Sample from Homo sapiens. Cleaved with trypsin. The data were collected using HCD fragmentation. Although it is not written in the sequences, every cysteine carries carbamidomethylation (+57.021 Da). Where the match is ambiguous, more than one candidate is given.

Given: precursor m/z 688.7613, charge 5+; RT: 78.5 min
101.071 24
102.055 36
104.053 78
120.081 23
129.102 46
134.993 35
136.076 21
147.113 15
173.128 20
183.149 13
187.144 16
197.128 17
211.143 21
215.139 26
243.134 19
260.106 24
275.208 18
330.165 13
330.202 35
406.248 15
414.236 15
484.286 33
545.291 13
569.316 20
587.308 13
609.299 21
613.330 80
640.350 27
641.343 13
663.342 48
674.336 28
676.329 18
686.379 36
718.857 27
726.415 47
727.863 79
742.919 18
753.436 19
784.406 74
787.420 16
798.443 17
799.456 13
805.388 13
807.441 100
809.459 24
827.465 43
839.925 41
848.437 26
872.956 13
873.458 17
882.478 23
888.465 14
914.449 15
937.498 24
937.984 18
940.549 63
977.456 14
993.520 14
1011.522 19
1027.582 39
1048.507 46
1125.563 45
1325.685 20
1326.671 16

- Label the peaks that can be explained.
  y1 147.113, y2 275.208, y3 406.248, y4 569.316, y5 640.350, y6 753.436, y7 882.478, y8 1011.522, y9 1125.563, y11 1325.685, y11^2+ 663.342, y12^2+ 727.863, y13^2+ 784.406, y14^2+ 848.437, b4 484.286, b5 613.330, b6 726.415, b7 827.465, b7^2+ 414.236, b8 940.549, b9 1027.582, b12^2+ 686.379, b13^2+ 742.919, b14^2+ 807.441, b15^2+ 872.956, y1-H2O 129.102, y12-H2O^2+ 718.857, y14-NH3^2+ 839.925, b2-NH3^2+ 120.081, b7-H2O 809.459, b14-H2O^2+ 798.443, int(LT-CO) 187.144, int(LT-H2O) 197.128, int(LT) 215.139, int(EL) 243.134, int(MQ) 260.106, int(TDL) 330.165, imm. Q 101.071, imm. E 102.055, imm. M 104.053, imm. Y 136.076, b15^2+ 13C 873.458

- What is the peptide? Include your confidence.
  1. RVLDELTLSKTDLEMQIESLNEELAYMKK: almost certain

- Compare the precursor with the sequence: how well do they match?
  Referenced to the computed m/z of 688.7598, the error is +2.2 ppm.

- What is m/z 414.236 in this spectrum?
  Assignment for m/z 414.236: b7^2+, i.e. the first 7 residues (RVLDELT), charge 2+.

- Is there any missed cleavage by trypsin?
  3: after R1, K10 and K28.